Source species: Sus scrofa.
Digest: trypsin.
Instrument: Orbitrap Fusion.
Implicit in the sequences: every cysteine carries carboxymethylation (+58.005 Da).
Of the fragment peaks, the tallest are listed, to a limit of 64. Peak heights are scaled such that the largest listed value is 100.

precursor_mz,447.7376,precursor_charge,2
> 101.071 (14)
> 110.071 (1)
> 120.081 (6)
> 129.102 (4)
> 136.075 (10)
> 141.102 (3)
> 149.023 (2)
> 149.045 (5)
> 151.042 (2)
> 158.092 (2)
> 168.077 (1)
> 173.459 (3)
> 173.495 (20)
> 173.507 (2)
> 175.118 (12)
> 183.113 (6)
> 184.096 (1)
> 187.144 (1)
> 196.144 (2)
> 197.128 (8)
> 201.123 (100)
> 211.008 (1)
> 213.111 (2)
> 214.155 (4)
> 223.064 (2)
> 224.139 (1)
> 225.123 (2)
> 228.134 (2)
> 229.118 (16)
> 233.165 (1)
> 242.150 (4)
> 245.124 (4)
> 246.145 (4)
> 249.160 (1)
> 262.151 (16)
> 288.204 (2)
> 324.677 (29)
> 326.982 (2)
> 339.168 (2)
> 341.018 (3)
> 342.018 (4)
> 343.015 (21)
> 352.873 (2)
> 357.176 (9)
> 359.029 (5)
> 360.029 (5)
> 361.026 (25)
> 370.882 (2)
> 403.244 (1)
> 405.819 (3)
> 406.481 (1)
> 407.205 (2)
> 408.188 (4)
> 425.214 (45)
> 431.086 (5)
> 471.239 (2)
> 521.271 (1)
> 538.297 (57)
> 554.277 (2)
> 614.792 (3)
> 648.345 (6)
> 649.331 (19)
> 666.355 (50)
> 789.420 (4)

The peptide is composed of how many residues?
Number of residues: 7.

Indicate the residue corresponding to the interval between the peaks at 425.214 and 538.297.
With a residue mass of 113.084, leucine or isoleucine (L/I) matches the gap of 113.083.

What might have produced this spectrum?
1. DLQIYSR (99%)

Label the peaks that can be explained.
101.071 immonium Q
136.075 immonium Y
158.092 y1-NH3
175.118 y1
201.123 a2
214.155 LQ-CO internal
229.118 b2
242.150 LQ internal
245.124 y2-NH3
262.151 y2
324.677 y5-H2O^2
339.168 b3-H2O
357.176 b3
407.205 y3-H2O
408.188 y3-NH3
425.214 y3
521.271 y4-NH3
538.297 y4
648.345 y5-H2O
649.331 y5-NH3
666.355 y5

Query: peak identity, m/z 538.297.
Assignment for m/z 538.297: y4, i.e. the last 4 residues (IYSR), charge 1+.

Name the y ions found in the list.
y1, y2, y3, y4 and y5.